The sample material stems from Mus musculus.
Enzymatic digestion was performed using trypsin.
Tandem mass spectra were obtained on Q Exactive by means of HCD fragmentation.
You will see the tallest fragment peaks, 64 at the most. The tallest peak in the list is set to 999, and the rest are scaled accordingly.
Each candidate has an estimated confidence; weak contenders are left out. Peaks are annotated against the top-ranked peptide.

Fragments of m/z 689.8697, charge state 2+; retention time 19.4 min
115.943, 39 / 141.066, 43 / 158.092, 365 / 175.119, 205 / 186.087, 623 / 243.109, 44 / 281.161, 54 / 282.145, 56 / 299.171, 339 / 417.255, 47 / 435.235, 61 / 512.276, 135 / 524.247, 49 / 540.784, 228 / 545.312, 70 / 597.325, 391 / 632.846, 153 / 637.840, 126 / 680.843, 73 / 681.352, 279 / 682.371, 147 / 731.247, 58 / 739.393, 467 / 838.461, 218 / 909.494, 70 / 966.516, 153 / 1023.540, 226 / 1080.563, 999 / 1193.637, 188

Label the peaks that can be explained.
- y(1) +R, 175.12
- y(2) +K(gg), 417.26
- y(3) +Q, 545.31
- y(4) +H, 682.37
- y(5) +G, 739.39
- y(6) +V, 838.46
- y(7) +A, 909.49
- y(8) +G, 966.52
- y(9) +G, 1023.54
- y(9)(2+), 512.28
- y(10) +G, 1080.56
- y(10)(2+), 540.78
- y(11) +L, 1193.64
- y(11)(2+), 597.33
- y(12)(2+) +A, 632.85
- b(2) +NA, 186.09
- b(3) +L, 299.17
- b(3)-H2O, 281.16
- b(3)-NH3, 282.15
- b(7)-NH3, 524.25
- a(2), 158.09
- precursor-NH3(2+), 681.35
- GGGA internal, 243.11

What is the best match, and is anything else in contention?
NALGGGAVGHQK(gg)R - very high

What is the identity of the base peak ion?
m/z 1080.563 is due to y(10), that is, the last 10 residues (GGGAVGHQKR), charge 1+.

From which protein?
ETS translocation variant 3 (Etv3, Q8R4Z4), residues 213 to 225.

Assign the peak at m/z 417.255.
The annotation at m/z 417.255 is y(2), which stands for the last 2 residues (KR), charge 1+.